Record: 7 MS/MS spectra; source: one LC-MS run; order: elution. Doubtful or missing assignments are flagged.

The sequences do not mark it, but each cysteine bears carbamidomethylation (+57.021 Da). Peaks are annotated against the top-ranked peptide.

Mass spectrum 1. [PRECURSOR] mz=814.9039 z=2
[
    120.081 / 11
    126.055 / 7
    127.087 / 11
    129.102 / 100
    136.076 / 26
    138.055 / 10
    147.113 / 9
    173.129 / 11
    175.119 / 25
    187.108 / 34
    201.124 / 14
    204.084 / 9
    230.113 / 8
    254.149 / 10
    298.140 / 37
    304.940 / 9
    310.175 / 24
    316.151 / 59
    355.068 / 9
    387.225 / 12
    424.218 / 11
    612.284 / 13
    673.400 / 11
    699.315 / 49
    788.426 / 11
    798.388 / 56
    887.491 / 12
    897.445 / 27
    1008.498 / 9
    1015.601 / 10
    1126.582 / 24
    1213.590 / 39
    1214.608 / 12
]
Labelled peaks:
y1: 147.113
y2: 310.175
y3: 424.218
y5: 612.284
y6: 699.315
y7: 798.388
y8: 897.445
y11: 1213.590
b2: 201.124
b3: 316.151
y1-H2O: 129.102
y9-NH3: 1008.498
b3-H2O: 298.140
a2: 173.129
int VS: 187.108
int TQ: 230.113
imm(Y): 136.076
First choice: ISDVSTQVVSGMNYK picked at isotope +1
Probability: 99%

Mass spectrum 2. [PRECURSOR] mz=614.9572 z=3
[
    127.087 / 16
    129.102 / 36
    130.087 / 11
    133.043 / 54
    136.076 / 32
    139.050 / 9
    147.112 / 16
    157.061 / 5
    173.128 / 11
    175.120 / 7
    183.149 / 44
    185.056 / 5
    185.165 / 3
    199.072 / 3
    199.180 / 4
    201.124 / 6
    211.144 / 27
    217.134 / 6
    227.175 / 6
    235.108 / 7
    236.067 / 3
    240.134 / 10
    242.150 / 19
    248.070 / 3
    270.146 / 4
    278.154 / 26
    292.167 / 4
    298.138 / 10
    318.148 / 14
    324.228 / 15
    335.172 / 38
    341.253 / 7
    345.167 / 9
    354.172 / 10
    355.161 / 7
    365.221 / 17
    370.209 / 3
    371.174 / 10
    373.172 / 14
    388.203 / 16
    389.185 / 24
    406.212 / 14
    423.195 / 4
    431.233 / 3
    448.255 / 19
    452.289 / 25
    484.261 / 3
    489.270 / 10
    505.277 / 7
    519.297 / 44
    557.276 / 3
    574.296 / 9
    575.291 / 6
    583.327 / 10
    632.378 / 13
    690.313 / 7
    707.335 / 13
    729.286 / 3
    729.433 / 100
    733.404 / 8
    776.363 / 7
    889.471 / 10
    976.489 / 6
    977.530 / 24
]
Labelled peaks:
y1: 147.112
y2: 278.154
y3: 406.212
y4: 519.297
y5: 632.378
y6: 729.433
y6++: 365.221
y7: 889.471
y8: 976.489
b2: 335.172
b3: 448.255
b4: 505.277
b6: 707.335
b6++: 354.172
y1-H2O: 129.102
y1-NH3: 130.087
y3-H2O: 388.203
y3-NH3: 389.185
b2-NH3: 318.148
b3-NH3: 431.233
b5-H2O: 574.296
b6-NH3: 690.313
b6-H2O++: 345.167
int PI-CO: 183.149
int IL-CO: 199.180
int PI: 211.144
int IL: 227.175
int LQ: 242.150
int CS: 248.070
int PIL: 324.228
int CPI: 371.174
int LGSD: 373.172
int PILQ: 452.289
int CPIL: 484.261
int PILQM: 583.327
imm(C(cam)): 133.043
imm(Y): 136.076
First choice: (carb)-YKLGSDCSCPILQMK
Probability: 45%
Other possibilities: YK(carb)LGSDCSCPILQMK 45%
The fragments leave the site open.

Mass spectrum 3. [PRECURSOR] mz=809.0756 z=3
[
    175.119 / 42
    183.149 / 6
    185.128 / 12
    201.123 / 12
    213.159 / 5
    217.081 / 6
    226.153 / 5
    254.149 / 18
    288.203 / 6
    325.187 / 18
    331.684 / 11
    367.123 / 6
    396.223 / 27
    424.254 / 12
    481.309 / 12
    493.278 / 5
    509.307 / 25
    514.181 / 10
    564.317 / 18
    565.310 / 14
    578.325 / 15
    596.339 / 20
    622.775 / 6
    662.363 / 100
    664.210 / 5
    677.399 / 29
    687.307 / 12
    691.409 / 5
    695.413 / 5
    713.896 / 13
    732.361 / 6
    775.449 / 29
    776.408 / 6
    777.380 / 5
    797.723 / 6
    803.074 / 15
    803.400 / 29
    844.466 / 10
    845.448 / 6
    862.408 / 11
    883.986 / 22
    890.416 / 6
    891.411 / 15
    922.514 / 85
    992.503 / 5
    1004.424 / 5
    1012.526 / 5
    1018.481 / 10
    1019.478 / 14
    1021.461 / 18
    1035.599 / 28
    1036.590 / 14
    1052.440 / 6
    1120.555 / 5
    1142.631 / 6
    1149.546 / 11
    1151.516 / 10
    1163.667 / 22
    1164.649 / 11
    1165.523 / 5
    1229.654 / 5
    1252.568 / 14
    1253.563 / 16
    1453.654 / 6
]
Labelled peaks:
y1: 175.119
y4: 565.310
y5: 662.363
y5++: 331.684
y6: 775.449
y7: 922.514
y8: 1035.599
y9: 1163.667
y14++: 883.986
y16++: 1012.526
y18++: 1120.555
b5-NH3: 514.181
b11-H2O++: 622.775
b12-NH3++: 687.307
precursor-H2O+++: 803.074
precursor-NH3+++: 803.400
int SE: 217.081
int PK: 226.153
int PKD(na)LQQ: 732.361
First choice: QGSEEQPKDLQQIFLPYVQR, carrying a sodium ion in place of a proton (+21.982 Da) at an undetermined site
Probability: 90%

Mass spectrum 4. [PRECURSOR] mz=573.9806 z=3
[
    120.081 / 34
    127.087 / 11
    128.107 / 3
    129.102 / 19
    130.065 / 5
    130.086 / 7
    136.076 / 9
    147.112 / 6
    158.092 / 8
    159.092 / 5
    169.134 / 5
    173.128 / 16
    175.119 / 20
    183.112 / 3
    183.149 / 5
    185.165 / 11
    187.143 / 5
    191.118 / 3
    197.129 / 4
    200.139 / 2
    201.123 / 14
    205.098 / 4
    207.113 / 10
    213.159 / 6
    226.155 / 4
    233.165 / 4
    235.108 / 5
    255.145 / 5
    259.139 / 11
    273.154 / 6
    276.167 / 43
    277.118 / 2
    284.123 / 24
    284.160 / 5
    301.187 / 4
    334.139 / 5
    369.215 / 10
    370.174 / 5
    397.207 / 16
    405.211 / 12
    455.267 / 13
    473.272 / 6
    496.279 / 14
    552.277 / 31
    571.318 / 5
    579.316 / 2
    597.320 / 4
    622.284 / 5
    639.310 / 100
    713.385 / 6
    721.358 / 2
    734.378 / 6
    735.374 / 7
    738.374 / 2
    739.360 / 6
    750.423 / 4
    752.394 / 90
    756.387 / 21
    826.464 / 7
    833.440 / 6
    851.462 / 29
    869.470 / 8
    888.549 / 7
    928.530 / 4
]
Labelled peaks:
y1: 175.119
y2: 276.167
y3: 405.211
y4: 552.277
y5: 639.310
y6: 752.394
y7: 851.462
b2: 201.123
b4: 473.272
b7: 756.387
b8: 869.470
y1-NH3: 158.092
y2-NH3: 259.139
y5-NH3: 622.284
y6-H2O: 734.378
y6-NH3: 735.374
b2-H2O: 183.112
b3-H2O: 284.160
b7-H2O: 738.374
b7-NH3: 739.360
a2: 173.128
int IV-CO: 185.165
int SF-CO: 207.113
int IV: 213.159
int SF: 235.108
int TK(carb)-H2O: 255.145
int TK(carb): 273.154
int FE: 277.118
int PAD: 284.123
int PADI: 397.207
int PADIV: 496.279
imm(F): 120.081
First choice: VTTK(carb)PADIVISFETR
Probability: 90%

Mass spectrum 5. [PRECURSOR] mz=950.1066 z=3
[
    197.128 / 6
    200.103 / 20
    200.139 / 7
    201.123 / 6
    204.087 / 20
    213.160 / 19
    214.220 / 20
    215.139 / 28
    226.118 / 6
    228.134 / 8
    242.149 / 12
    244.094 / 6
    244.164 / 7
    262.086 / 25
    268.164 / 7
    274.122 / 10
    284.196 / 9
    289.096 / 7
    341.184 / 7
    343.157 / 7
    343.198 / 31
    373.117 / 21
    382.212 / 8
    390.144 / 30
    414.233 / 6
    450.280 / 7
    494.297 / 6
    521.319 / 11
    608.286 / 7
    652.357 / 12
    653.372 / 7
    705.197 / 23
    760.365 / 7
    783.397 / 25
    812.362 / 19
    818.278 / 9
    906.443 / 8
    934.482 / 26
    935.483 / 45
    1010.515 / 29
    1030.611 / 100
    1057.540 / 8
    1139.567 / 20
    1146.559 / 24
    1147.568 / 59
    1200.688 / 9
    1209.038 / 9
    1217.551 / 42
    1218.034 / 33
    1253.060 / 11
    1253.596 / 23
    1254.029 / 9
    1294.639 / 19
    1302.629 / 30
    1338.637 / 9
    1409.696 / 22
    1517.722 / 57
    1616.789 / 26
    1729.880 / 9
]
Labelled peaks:
y3: 450.280
y4: 521.319
y5: 652.357
y6: 783.397
y8: 1010.515
y9: 1139.567
y10: 1302.629
y12: 1517.722
y13: 1616.789
y14: 1729.880
y16-H2O++: 934.482
First choice: TQHASCDCGVIVSQYENLMMAFKR picked at isotope +3
Probability: 90%

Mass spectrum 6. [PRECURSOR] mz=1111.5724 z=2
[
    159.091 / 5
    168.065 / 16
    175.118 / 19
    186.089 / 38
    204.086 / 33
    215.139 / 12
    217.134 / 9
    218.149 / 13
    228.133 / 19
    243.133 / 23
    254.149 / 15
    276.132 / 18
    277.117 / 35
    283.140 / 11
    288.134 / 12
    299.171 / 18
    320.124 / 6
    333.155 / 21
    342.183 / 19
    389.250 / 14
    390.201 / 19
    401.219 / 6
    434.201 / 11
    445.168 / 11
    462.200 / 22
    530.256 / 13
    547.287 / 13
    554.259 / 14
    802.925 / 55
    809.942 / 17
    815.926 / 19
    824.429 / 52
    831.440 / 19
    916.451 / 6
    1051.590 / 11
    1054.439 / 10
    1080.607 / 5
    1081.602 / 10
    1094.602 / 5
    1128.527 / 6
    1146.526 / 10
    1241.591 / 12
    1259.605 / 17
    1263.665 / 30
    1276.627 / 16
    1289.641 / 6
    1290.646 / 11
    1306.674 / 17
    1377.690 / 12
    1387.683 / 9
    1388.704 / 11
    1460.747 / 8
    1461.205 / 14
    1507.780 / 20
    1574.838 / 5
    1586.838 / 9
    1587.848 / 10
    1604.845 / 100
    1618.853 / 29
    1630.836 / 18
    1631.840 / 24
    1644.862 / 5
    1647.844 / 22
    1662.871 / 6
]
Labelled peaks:
y2: 218.149
y3: 389.250
y9: 1094.602
y11: 1306.674
y14: 1647.844
y14++: 824.429
b2: 186.089
b3: 333.155
b4: 462.200
b8: 916.451
b10: 1128.527
y11-NH3: 1289.641
y14-NH3: 1630.836
y14-NH3++: 815.926
b4-NH3: 445.168
a4: 434.201
int DFG: 320.124
int PPF: 342.183
int FEI: 390.201
int WTI: 401.219
int PPFPD: 554.259
imm(W): 159.091
y14-NH3 M+1: 1631.840
First choice: GQFEIPPFPDFGTWTIK(carb)AK
Probability: 30%
Other possibilities: GQFELPPFPDFGTWTIK(carb)AK 10%
These differ only by I and L, which have the same mass.

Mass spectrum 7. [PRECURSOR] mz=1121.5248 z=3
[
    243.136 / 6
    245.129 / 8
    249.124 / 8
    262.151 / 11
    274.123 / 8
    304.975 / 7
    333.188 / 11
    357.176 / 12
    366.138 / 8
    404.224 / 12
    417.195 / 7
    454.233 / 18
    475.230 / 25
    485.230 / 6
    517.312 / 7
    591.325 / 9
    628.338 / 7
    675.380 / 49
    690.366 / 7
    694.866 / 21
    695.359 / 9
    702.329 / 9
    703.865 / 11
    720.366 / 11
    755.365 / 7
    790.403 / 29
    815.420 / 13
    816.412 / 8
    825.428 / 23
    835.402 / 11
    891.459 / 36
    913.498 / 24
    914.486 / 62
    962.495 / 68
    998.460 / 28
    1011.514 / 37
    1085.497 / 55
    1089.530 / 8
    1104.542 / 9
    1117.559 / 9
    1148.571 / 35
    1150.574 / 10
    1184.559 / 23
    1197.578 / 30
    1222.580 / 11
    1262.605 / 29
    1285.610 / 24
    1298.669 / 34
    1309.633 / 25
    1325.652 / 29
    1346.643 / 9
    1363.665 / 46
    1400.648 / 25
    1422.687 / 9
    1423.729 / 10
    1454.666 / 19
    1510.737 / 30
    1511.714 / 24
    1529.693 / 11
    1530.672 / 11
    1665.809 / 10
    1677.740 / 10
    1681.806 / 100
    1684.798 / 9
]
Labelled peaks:
y2: 262.151
y3: 333.188
y4: 404.224
y5: 517.312
y7: 675.380
y8: 790.403
y9: 891.459
y10: 962.495
y11: 1148.571
y12: 1262.605
y13: 1363.665
y14: 1510.737
y26++: 1530.672
y2-NH3: 245.129
y13-NH3: 1346.643
b11-NH3: 1184.559
int NIE: 357.176
int PNIE: 454.233
First choice: TVTPNIEFQGNDYWWFTNWATDGTLAASR picked at isotope +1
Probability: 85%

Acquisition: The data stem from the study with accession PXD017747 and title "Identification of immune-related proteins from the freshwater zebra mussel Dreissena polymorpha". Taxon: Dreissena polymorpha. Peptides were generated by digestion with trypsin. Spectra were acquired on Q Exactive HF.